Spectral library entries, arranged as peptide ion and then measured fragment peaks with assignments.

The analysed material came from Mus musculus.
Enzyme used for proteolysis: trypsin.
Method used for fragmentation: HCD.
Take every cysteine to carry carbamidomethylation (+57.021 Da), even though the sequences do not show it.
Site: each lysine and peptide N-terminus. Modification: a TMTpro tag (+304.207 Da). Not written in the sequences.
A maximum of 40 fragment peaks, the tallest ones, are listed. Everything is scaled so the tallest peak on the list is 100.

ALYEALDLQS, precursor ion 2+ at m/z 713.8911
120.081 20
136.075 40 imm. Y
157.133 9
159.092 12
170.045 8
179.082 12
199.071 9
201.123 19 internal-LD-CO
216.098 37 y2-H2O
217.082 16 y2-NH3
229.118 12 internal-LD
234.108 8 y2
242.150 12 internal-LQ
278.150 14
300.155 13 internal-ALD
305.215 8 intact tag
339.211 10
361.187 20
376.252 14 b1
379.196 8
391.223 13
426.743 11
451.320 50
489.334 33 b2
490.230 9
492.705 8
522.358 9
580.364 18
652.399 45 b3
677.416 27
764.447 10
781.440 84 b4
793.445 9
816.414 28
852.478 100 b5
871.932 9
965.562 18 b6
1080.588 100 b7
1193.675 10 b8
1212.545 10
Match confidence: 99%

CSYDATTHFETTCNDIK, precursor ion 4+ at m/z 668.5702
136.076 17 imm. Y
168.113 17
196.108 5
201.123 4
230.170 4
305.214 5 intact tag
373.080 4
390.108 4 internal-CND
450.317 6
451.320 100 y1
465.244 3 b1
522.358 4
550.387 5
552.277 7 b2
564.404 22 y2
620.783 9 b8(2+)
679.431 6 y3
693.380 5
694.317 8 b9(2+)
758.838 22 b10(2+)
800.356 12 b11-H2O(2+)
809.362 11 b11(2+)
828.867 4
830.367 11 b4
841.876 14
850.880 7 b12-H2O(2+)
851.443 4
859.886 4 b12(2+)
868.478 4
901.399 4 b5
914.461 7
931.396 4
1002.450 4 b6
1041.530 4
1054.436 23 b15(2+)
1085.492 4 b7-H2O
1103.500 8 b7
1140.642 16
1174.632 4
1175.629 6
Match confidence: 99%